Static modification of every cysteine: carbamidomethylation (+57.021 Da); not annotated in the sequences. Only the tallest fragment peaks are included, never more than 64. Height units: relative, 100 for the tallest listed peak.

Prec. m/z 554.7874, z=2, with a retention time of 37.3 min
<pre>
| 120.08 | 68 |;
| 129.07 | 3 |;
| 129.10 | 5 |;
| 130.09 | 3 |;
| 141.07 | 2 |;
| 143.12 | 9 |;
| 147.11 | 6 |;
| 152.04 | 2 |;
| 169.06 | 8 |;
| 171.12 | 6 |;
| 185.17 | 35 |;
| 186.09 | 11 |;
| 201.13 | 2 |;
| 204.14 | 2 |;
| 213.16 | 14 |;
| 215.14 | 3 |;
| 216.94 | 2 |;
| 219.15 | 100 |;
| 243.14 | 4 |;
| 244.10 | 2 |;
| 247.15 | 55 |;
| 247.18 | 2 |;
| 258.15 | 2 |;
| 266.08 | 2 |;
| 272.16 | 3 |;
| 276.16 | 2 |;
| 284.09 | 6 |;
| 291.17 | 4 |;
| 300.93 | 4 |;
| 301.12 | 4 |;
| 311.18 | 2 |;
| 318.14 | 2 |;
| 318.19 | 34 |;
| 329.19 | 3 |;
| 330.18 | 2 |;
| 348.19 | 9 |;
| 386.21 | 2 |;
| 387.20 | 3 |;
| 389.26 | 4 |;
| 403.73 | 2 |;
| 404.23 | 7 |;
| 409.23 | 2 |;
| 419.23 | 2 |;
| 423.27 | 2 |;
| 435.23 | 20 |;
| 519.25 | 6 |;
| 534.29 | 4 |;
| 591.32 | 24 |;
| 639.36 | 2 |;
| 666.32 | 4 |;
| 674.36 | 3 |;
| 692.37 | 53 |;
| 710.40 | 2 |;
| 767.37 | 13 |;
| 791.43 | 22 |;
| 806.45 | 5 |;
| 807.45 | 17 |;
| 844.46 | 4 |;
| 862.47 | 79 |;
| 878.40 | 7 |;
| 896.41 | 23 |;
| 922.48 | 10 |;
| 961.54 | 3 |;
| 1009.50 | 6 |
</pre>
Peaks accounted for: 147.11 y1; 276.16 y2; 519.25 y4; 666.32 y5; 767.37 y6; 896.41 y7; 1009.50 y8; 213.16 b2; 129.10 y1-H2O; 130.09 y1-NH3; 258.15 y2-H2O; 386.21 y3-H2O; 387.20 y3-NH3; 878.40 y7-H2O; 185.17 a2; 120.08 F immonium
Rank 1: VLETFDQEK
ID confidence: 0.99
Could also be: nothing close
Formula: C49H77N11O18
Calculated monoisotopic mass: 1107.5448 Da
Precursor mass error: +13.9 ppm
Explained intensity: 26%
Measured neutral mass: 1107.560 Da
Residues whose order the peaks leave open: D6-Q7

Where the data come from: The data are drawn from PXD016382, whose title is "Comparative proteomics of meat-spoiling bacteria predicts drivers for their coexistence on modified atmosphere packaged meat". Conditions of this sample: material: bacterial cells; medium: meat simulation medium; time: exponential growth phase. Proteolytic enzyme: trypsin. Fragment spectra were generated by HCD and measured on Q Exactive HF-X.